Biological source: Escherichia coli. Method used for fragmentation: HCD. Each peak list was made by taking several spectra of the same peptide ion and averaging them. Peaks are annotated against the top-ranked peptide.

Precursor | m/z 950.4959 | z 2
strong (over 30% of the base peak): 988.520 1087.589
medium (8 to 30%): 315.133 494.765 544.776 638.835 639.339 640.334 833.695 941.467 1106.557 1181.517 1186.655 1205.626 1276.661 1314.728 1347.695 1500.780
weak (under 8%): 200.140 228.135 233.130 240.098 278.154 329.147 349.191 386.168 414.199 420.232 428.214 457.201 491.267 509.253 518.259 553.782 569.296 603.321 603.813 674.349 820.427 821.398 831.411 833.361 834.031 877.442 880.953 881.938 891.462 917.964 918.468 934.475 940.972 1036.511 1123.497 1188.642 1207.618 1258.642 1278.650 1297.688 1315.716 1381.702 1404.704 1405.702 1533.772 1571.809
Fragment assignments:
y10	988.520
y11	1087.589
y12	1186.655
y10^2+	494.765
internal GEQ	315.133
y15	1500.780
y13	1314.728
y8	820.427
y4	420.232
internal AGEQ	386.168
y5	491.267
internal PASELA	569.296
internal QV-28	200.140
y13-17	1297.688
y9	891.462
internal GEQV	414.199
y3	349.191
y13 isotope	1315.716
internal AAGE	329.147
internal QV	228.135
y2	278.154
b14-18	1278.650
y16	1571.809
Proposed peptide: SAVAAGEQVVPASELAAAMK, probability 99%
Mods: none
Calculated monoisotopic mass: 1898.9772 Da
Order not fixed by the main ion series: S1-A4, G6-E7, S13-L15, M19-K20